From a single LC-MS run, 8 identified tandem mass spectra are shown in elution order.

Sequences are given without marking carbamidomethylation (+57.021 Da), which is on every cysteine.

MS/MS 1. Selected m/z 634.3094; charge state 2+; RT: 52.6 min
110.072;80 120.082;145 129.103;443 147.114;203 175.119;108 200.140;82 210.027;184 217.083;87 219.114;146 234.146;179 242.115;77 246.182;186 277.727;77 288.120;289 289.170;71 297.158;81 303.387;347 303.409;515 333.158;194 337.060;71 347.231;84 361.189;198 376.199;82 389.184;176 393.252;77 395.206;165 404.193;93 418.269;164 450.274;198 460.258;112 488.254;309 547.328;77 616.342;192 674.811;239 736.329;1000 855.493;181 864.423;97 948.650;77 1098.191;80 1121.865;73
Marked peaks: 120.08: immonium F, 175.12: y1, 219.11: b2, 333.16: b3, 376.20: a4, 395.21: y3, 404.19: b4, 736.33: y6, 864.42: y7
Peptide: FANAKPEDGYR
Certainty: 99%
Mods: none
Bonds covered: 6 of 10

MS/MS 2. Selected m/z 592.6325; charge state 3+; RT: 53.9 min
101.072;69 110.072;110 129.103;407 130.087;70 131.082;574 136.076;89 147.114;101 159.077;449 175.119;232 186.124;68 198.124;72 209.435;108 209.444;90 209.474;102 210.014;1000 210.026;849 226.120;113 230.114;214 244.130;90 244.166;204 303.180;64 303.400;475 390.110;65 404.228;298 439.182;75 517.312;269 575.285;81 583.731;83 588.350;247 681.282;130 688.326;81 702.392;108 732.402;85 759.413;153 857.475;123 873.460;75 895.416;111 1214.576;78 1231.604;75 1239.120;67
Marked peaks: 101.07: immonium Q, 131.08: a2, 159.08: b2, 175.12: y1, 226.12: int GSV-H2O, 230.11: b3, 244.13: int GSV, 303.18: y2, 404.23: y3, 517.31: y4, 588.35: y5, 688.33: b8, 702.39: y6, 759.41: y7, 873.46: y8, 1214.58: y12-NH3, 1231.60: y12
Peptide: SAAADKGSVDNGNALTQR isolated at M+1
Certainty: 99%
Mods: none
Bonds covered: 12 of 17

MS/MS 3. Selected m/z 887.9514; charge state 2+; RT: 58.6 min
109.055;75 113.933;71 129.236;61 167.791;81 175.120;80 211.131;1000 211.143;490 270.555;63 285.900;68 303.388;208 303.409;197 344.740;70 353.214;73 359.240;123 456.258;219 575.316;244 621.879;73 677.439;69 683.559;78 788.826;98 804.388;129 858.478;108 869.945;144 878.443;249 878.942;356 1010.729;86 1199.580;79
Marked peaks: 175.12: y1, 359.24: y3, 456.26: b4, 575.32: y5, 804.39: y7, 878.44: prec-H2O²⁺, 878.94: prec-NH3²⁺, 1199.58: b11
Peptide: RAIDSVRGDNDSEALR isolated at M+1
Certainty: 90%
Mods: none
Bonds covered: 5 of 15

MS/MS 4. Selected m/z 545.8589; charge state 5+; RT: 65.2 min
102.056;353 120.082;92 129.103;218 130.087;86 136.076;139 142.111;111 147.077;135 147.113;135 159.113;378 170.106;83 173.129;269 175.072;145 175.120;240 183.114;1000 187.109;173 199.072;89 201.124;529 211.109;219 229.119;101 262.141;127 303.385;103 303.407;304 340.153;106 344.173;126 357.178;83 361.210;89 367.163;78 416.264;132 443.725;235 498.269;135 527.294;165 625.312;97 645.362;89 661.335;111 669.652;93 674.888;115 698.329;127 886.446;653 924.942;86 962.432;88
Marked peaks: 102.06: a1, 129.10: y1-H2O, 130.09: y1-NH3, 136.08: immonium Y, 147.08: int SS-CO, 147.11: y1, 159.11: int SV-CO, 175.07: int SS, 187.11: int SV, 201.12: a2, 211.11: b2-H2O, 229.12: b2, 262.14: y2, 340.15: b3-H2O, 361.21: y3, 443.73: y7²⁺, 498.27: y4, 625.31: int PQYHV, 661.34: y5, 698.33: y19³⁺, 886.45: y7
Peptide: EVESSVSSAGDKKEEGSMPQYHVDK isolated at M+2
Certainty: 90%
Mods: none
Bonds covered: 8 of 24

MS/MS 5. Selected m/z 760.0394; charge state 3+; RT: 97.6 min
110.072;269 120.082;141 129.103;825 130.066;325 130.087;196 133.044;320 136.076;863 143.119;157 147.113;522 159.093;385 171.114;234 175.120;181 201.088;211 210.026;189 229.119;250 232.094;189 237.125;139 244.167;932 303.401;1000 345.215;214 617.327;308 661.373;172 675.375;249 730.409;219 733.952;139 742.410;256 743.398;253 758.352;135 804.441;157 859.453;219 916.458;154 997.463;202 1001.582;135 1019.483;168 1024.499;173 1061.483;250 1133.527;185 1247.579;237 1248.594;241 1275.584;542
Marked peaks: 129.10: y1-H2O, 130.09: y1-NH3, 133.04: immonium C(cam), 143.12: a2, 147.11: y1, 159.09: immonium W, 171.11: b2, 617.33: y5, 730.41: y6, 742.41: b7, 859.45: y7, 1019.48: y8, 1133.53: y9
Peptide: VAKDTVQSWENCELNENLK isolated at M+1
Certainty: 90%
Mods: only the fixed ones
Bonds covered: 8 of 18

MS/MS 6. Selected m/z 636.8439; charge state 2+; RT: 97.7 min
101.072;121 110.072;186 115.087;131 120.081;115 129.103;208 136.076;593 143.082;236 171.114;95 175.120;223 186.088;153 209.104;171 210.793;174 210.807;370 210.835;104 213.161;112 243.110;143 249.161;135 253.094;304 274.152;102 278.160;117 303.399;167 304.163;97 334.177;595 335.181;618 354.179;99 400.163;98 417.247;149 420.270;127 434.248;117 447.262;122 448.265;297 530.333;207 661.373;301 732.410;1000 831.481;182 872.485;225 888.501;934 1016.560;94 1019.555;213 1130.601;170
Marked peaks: 101.07: immonium Q, 115.09: a2, 143.08: b2, 175.12: y1, 186.09: int AGG, 243.11: int GGQ, 304.16: y2, 417.25: y3, 530.33: y4, 661.37: y5, 732.41: y6, 831.48: y7, 888.50: y8, 1016.56: y9, 1130.60: y11
Peptide: AAGGQGVAMLIER
Certainty: 99%
Mods: none
Bonds covered: 10 of 12

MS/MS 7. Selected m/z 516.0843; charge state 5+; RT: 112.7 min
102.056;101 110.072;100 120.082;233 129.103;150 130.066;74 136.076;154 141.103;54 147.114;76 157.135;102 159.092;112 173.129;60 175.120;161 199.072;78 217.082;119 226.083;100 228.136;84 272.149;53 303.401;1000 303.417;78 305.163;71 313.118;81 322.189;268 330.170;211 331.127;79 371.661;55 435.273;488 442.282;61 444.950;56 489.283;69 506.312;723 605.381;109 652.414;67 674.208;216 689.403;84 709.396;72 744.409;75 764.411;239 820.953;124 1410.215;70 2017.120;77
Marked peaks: 102.06: immonium E, 110.07: immonium H, 120.08: immonium F, 136.08: immonium Y, 175.12: y1, 199.07: int TD-H2O, 217.08: int TD, 305.16: y2-NH3, 313.12: int SEN-H2O, 322.19: y2, 330.17: int ITD, 331.13: int SEN, 435.27: y3, 489.28: y4-NH3, 506.31: y4, 605.38: y5, 764.41: b13²⁺, 820.95: b14²⁺
Peptide: FRKLPAITDHGYQLSENVAIFR isolated at M+1
Certainty: 90%
Mods: none
Bonds covered: 7 of 21

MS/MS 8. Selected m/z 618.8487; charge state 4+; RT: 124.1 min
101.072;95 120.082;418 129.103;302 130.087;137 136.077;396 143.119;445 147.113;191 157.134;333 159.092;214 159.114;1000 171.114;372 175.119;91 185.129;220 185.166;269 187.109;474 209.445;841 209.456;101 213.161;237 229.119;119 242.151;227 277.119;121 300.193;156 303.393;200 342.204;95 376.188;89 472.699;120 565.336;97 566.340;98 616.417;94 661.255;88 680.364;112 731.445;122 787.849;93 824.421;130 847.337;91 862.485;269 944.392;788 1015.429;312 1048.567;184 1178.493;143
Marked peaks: 129.10: y1-H2O, 130.09: y1-NH3, 143.12: a2, 147.11: y1, 159.09: immonium W, 171.11: b2, 242.15: b3, 616.42: y5, 731.45: y6, 862.49: y7, 1048.57: y8
Peptide: AVAIASLKVPEANSAWMDTVIRK isolated at M+2
Certainty: 90%
Mods: none
Bonds covered: 7 of 22

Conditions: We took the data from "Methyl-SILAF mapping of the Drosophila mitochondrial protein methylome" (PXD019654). Source species: Drosophila melanogaster. The proteins underwent trypsin digestion. Precursors were fragmented using HCD.